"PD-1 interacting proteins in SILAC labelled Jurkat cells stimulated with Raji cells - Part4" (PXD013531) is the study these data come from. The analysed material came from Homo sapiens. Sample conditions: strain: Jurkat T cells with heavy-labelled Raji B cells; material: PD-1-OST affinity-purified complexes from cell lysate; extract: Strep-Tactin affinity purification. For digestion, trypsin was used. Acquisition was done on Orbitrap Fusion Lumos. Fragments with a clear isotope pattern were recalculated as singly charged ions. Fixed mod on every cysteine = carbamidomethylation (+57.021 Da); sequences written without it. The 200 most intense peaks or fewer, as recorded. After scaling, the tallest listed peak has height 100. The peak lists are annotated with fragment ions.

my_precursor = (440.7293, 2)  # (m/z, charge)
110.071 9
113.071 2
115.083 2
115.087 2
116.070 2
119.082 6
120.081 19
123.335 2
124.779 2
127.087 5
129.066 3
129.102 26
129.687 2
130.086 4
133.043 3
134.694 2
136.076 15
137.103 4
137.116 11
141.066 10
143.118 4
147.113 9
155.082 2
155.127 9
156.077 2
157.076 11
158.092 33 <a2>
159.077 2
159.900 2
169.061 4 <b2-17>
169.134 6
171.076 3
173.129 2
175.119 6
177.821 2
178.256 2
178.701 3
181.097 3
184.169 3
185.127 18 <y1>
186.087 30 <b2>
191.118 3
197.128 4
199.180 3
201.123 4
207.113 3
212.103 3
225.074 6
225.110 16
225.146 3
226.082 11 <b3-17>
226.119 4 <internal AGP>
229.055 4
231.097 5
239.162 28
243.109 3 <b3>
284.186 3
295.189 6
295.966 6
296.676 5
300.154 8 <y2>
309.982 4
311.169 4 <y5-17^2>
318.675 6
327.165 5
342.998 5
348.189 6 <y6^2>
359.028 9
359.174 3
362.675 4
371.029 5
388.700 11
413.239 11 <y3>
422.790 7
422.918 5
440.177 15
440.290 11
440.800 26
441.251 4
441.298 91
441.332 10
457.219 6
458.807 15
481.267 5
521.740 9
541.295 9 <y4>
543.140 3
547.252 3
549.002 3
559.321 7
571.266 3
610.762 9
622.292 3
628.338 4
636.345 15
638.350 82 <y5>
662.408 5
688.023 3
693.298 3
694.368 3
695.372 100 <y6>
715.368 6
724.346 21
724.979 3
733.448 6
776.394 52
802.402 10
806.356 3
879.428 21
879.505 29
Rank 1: NAGPQIDR(+10) (99%)
Modifications: a heavy SILAC label on R8 | Elemental formula: C29[13C]6H59N9[15N]4O13 | Backbone bonds with an ion: 6 of 7